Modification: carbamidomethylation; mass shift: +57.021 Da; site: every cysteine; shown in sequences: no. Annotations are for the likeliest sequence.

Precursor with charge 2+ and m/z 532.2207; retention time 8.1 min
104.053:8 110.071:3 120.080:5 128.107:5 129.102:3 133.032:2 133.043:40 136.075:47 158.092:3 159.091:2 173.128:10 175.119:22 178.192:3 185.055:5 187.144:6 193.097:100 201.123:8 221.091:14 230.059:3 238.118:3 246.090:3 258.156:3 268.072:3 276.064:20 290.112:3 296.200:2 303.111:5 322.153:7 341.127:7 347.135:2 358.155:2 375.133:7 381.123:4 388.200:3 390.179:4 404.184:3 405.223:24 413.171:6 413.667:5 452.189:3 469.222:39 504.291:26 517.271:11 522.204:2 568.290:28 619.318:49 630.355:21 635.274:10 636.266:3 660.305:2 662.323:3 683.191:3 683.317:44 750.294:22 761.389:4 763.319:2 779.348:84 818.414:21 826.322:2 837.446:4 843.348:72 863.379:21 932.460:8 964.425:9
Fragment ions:
175.119 y1
322.153 y2
469.222 y3
568.290 y4
683.317 y5
843.348 y6
221.091 b2
381.123 b3
158.092 y1-NH3
258.156 y2-CH4SO
405.223 y3-CH4SO
504.291 y4-CH4SO
619.318 y5-CH4SO
779.348 y6-CH4SO
826.322 y6-NH3
413.171 y6-H2O²⁺
413.667 y6-NH3²⁺
193.097 a2
276.064 int(CD)
375.133 int(CDV)
522.204 int(CDVF)
104.053 M immonium
120.080 F immonium
133.043 C(cam) immonium
136.075 Y immonium
Call: GYCDVFM(+15.99)R 99%
Modified residues: oxidation on M7
Precursor error: +0.5 ppm
Matched intensity: 74%
Backbone bonds with an ion: 6 of 7
Precursor neutral mass: 1062.427 Da

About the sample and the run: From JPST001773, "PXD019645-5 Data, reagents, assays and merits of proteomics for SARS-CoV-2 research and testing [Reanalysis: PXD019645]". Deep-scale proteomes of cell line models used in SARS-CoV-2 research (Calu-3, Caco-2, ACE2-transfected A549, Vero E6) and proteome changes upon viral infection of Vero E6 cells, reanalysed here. The enzyme used for digestion was trypsin. Data acquired on Orbitrap Fusion Lumos.